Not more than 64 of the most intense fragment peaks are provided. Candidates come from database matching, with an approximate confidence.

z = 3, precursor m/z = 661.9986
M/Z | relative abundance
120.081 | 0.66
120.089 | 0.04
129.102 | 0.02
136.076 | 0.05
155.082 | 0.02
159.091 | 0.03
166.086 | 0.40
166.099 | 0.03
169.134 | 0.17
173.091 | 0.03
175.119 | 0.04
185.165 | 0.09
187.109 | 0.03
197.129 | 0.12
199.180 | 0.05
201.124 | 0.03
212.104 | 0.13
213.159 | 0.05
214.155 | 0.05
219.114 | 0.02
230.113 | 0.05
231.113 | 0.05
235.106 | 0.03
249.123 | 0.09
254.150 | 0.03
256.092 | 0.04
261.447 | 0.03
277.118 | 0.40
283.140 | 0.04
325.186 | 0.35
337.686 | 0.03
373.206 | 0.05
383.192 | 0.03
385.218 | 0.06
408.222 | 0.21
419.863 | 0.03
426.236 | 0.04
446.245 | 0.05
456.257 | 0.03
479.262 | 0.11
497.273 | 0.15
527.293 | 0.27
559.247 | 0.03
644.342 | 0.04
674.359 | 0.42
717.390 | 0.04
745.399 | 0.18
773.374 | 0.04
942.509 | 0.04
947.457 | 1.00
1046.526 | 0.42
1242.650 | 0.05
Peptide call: RLDAAFASDVPVQTAFEF (confidence 99%)
Elemental formula: C91H134N22O28; Error: +0.1 ppm; Share of listed intensity explained: 79%; Backbone bonds with an ion: 9 of 17; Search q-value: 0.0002; Protein match: N-acetyltransferase Eis (eis, P9WFK7); Protein positions: 385-402; Precursor neutral mass: 1982.974 Da; Stretches of unproven order: R1-D3, S8-D9, P11-V12, Q13-E17
Fragment annotation: 166.086 y1; 385.218 b3; 456.257 b4; 527.293 b5; 674.359 b6; 337.686 b6^2+; 745.399 b7; 373.206 b7^2+; 947.457 b9; 1046.526 b10; 1242.650 b12; 277.118 y2-18; 155.082 internal TA-18; 169.134 internal VP-28; 173.091 internal TA; 197.129 internal VP; 212.104 internal QT-18; 219.114 internal AF; 230.113 internal QT; 325.186 internal PVQ; 426.236 internal PVQT; 497.273 internal PVQTA; 644.342 internal PVQTAF; 120.081 imm(F)

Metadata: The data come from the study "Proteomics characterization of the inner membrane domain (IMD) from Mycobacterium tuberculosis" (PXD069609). Biological source: Mycobacterium tuberculosis TBR27. Sample conditions: material: inner membrane domain fraction; medium: Middlebrook 7H9 with OADC. Digest: trypsin. The experiment used Q Exactive as its mass spectrometer.